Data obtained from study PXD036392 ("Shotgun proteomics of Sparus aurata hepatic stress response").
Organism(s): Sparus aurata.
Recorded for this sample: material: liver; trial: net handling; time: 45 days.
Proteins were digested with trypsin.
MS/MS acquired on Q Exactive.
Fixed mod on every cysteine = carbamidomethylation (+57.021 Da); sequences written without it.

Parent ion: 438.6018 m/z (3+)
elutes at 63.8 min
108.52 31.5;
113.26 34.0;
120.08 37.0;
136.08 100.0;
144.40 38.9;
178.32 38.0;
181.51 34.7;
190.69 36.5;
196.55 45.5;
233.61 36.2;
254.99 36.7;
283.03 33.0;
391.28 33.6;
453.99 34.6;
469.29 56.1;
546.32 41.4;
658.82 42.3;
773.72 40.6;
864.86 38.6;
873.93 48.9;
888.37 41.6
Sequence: RAGIAVTVAGLTGK
Match confidence: possible, 60%
Observed mass: 1312.784 Da
Fragment annotation: 469.29 b5, 546.32 y6